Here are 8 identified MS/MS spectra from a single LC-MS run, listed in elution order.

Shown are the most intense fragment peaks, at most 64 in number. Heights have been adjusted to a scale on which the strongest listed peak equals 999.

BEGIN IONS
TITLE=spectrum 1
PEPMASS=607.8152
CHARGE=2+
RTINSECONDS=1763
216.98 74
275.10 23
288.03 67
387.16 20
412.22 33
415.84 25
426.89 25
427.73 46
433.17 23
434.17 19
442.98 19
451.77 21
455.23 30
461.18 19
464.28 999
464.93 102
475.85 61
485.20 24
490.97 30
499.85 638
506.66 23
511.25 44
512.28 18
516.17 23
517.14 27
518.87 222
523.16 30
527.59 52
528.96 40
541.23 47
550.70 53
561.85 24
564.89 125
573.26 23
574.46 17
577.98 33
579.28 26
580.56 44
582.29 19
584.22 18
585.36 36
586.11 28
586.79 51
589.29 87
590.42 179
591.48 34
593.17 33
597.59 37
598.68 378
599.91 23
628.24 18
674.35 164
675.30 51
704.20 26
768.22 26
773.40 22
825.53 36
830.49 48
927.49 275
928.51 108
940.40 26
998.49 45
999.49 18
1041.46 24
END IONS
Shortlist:
* SEAPGVYVHGAK [secure]
Cleavages seen: 8 of 11
Residues the ladder does not order: S1-E2, G10-K12
Annotated peaks: 275.10 (y3 +GAK), 412.22 (y4 +H), 511.25 (y5 +V), 674.35 (y6 +Y), 773.40 (y7 +V), 387.16 (y7++), 830.49 (y8 +G), 927.49 (y9 +P), 464.28 (y9++), 998.49 (y10 +A), 499.85 (y10++), 216.98 (b2 +SE), 288.03 (b3 +A), 541.23 (b6 +PGV), 704.20 (b7 +Y), 940.40 (b9 +VH), 523.16 (b6-H2O), 598.68 (prec-H2O++), 512.28 (y5 iso1), 675.30 (y6 iso1), 928.51 (y9 iso1), 999.49 (y10 iso1)

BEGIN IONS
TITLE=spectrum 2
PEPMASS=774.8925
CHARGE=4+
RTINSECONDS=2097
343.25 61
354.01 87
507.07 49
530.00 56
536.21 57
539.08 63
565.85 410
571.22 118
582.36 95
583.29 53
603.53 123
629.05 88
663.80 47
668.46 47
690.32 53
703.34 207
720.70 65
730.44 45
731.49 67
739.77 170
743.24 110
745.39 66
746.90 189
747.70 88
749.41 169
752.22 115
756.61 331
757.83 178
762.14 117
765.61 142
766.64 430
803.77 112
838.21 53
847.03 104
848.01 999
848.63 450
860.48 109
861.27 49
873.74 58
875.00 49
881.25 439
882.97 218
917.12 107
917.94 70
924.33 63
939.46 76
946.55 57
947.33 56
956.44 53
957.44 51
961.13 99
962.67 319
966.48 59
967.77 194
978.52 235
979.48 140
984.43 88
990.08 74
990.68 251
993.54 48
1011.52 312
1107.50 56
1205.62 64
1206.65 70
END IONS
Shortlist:
* KAQEPANLSHSTIDAEAKPVKESESVHHG [secure]
Cleavages seen: 10 of 28
Residues the ladder does not order: K1-P5, A6-S9, H10-S11, A15-E16, A17-K18, P19-K21, S23-G29
Annotated peaks: 752.22 (y7), 881.25 (y8 +E), 1205.62 (y11 +PVK), 603.53 (y11++), 860.48 (y16++), 917.12 (y17++ +I), 967.77 (y18++ +T), 848.63 (y24+++), 939.46 (b9), 582.36 (b11++ +HS), 746.90 (b14++ +TID), 847.03 (b16++ +AE), 946.55 (b18++ +AK)

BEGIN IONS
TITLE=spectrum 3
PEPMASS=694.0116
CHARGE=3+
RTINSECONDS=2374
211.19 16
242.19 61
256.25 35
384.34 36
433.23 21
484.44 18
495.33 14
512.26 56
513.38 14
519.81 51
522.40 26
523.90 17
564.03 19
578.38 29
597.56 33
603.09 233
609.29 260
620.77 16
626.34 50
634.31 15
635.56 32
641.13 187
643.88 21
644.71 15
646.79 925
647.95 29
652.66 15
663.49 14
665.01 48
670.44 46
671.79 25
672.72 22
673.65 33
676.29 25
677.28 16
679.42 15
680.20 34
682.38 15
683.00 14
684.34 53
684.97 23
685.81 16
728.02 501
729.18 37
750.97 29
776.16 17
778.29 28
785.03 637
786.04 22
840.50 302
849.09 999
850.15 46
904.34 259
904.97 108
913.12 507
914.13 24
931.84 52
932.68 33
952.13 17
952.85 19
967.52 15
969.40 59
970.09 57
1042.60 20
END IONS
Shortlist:
* AALQQNPAMLEAHAESAEAK [secure]
Cleavages seen: 8 of 19
Residues the ladder does not order: P7-A8, E11-K20
Annotated peaks: 578.38 (y11++), 643.88 (y12++ +M), 728.02 (y14++ +PA), 785.03 (y15++ +N), 849.09 (y16++ +Q), 913.12 (y17++ +Q), 969.40 (y18++ +L), 646.79 (y18+++), 256.25 (b3 +AAL), 384.34 (b4 +Q), 512.26 (b5 +Q), 626.34 (b6 +N), 519.81 (b10++), 603.09 (y17-H2O+++), 609.29 (b6-NH3 or y17+++), 641.13 (y18-NH3+++ or y18-H2O+++), 904.34 (y17-H2O++ or y17-NH3++), 513.38 (b5 iso1)

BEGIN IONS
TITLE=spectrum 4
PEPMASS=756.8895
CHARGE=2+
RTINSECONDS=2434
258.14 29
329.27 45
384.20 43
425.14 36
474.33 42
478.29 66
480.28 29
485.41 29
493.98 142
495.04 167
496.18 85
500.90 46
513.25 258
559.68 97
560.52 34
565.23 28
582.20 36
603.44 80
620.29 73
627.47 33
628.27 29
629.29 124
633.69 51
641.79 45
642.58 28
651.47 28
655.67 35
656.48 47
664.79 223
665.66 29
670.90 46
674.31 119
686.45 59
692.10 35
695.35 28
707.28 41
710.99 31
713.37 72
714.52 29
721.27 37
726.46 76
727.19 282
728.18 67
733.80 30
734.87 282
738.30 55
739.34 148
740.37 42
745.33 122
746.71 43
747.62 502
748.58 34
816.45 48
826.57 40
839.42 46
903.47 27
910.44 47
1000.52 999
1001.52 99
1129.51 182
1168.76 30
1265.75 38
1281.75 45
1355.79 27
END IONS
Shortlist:
* ALAQEPSAAAEELGR [secure]
Cleavages seen: 11 of 14
Residues the ladder does not order: A1-L2, E12-L13, G14-R15
Annotated peaks: 474.33 (y4), 674.31 (y6 +AE), 745.33 (y7 +A), 816.45 (y8 +A), 903.47 (y9 +S), 1000.52 (y10 +P), 500.90 (y10++), 1129.51 (y11 +E), 565.23 (y11++), 629.29 (y12++ +Q), 664.79 (y13++ +A), 384.20 (b4), 513.25 (b5 +E), 839.42 (b9), 910.44 (b10 +A), 1281.75 (b13 +EEL), 747.62 (prec-H2O++), 1001.52 (y10 iso1)

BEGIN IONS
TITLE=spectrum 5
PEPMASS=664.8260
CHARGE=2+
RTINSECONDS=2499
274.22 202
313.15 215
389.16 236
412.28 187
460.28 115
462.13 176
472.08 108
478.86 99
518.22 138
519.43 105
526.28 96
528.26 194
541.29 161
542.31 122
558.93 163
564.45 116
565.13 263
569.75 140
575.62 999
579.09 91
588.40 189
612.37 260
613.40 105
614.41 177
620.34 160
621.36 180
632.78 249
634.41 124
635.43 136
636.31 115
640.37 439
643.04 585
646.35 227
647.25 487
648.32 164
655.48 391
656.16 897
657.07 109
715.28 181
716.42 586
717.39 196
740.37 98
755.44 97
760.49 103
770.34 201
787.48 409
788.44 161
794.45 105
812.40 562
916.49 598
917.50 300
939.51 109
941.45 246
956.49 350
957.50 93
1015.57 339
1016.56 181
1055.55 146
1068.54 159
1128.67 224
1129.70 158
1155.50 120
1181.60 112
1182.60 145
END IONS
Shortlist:
* SWVWVESHNGK [secure]
Cleavages seen: 6 of 10
Residues the ladder does not order: V5-E6, S7-G10
Annotated peaks: 770.34 (y7), 956.49 (y8 +W), 478.86 (y8++), 1055.55 (y9 +V), 621.36 (y10++ +W), 274.22 (b2 +SW), 787.48 (b6), 1182.60 (b10), 939.51 (y8-NH3), 541.29 (b4-H2O), 640.37 (b5-H2O), 656.16 (prec-H2O++), 788.44 (b6 iso1), 957.50 (y8 iso1)

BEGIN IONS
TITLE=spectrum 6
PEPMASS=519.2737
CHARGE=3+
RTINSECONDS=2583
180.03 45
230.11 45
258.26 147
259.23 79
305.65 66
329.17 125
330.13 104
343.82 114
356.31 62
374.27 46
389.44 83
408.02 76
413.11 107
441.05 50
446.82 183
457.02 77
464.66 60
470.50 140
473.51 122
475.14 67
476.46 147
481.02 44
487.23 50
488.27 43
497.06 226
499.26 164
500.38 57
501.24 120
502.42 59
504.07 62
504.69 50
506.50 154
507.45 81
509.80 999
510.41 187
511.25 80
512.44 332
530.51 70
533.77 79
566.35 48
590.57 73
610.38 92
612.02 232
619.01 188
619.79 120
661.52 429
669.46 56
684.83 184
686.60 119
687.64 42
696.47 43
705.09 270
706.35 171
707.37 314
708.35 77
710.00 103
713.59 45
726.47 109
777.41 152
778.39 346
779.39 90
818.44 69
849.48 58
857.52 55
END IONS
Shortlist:
* FSVYAPKDDSSLVK [probable]
Cleavages seen: 5 of 13
Residues the ladder does not order: A5-D9, S10-K14
Annotated peaks: 530.51 (y10++), 612.02 (y11++ +Y), 661.52 (y12++ +V), 705.09 (y13++ +S), 470.50 (y13+++), 497.06 (b4), 512.44 (b9++)

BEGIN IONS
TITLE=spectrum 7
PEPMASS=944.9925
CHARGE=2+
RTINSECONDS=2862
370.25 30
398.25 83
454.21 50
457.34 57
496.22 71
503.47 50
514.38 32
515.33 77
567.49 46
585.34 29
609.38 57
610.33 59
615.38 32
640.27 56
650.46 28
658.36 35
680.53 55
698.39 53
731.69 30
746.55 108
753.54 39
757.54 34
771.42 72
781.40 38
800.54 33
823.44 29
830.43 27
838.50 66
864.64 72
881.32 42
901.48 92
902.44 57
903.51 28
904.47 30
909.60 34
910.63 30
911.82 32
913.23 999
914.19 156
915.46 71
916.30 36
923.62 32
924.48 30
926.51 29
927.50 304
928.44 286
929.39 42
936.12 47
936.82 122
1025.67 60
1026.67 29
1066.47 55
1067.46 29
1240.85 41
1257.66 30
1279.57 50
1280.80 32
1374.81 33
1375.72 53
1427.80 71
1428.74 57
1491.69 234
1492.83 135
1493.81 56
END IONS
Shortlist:
* KVGIPDNVSDSM[Oxidation]DLLAAK [probable]
Cleavages seen: 4 of 17
Residues the ladder does not order: K1-I4, P5-D6, N7-V8, S9-D13, L14-K18
Annotated peaks: 515.33 (y5), 1066.47 (y10), 1279.57 (y12 +NV), 640.27 (y12++), 1491.69 (y14 +PD), 746.55 (y14++), 398.25 (b4), 610.33 (b6 +PD), 823.44 (b8 +NV), 370.25 (a4), 936.12 (prec-H2O++), 936.82 (prec-NH3++), 1067.46 (y10 iso1), 1492.83 (y14 iso1)

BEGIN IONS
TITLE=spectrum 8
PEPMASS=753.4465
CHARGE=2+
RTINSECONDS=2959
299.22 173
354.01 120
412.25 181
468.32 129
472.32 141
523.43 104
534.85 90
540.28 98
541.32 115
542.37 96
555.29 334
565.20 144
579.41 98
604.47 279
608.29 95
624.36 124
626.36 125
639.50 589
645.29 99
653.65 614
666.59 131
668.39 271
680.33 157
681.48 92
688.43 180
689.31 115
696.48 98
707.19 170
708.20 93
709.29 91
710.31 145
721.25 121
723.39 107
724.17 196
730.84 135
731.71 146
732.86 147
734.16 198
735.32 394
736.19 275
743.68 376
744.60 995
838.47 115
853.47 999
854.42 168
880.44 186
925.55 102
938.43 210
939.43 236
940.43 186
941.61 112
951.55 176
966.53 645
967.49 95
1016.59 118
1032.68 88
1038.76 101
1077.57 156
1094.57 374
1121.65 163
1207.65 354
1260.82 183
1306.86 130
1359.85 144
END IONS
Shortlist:
* AQVLQLGQISALHK [secure]
Cleavages seen: 10 of 13
Residues the ladder does not order: A1-Q2, A11-H13
Annotated peaks: 468.32 (y4), 555.29 (y5 +S), 668.39 (y6 +I), 853.47 (y8 +GQ), 966.53 (y9 +L), 1094.57 (y10 +Q), 1207.65 (y11 +L), 604.47 (y11++), 1306.86 (y12 +V), 299.22 (b3 +AQV), 412.25 (b4 +L), 540.28 (b5 +Q), 710.31 (b7 +LG), 838.47 (b8 +Q), 951.55 (b9 +I), 1359.85 (b13), 1077.57 (y10-NH3), 744.60 (prec-H2O++), 854.42 (y8 iso1), 967.49 (y9 iso1)

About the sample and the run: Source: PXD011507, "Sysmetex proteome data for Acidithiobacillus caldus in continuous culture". Sample: Acidithiobacillus caldus. Sample conditions: strain: DSM 8584; genome: GCF_000175575.2; setting: axenic continuous culture, 38 °C; medium: Mackintosh basal salt medium with 5 mM potassium tetrathionate, pH 2.0. The sample was digested using trypsin. The fragmentation method was CID, and the measurements were made on LTQ Orbitrap Elite. Fragment tolerance: 0.5 m/z.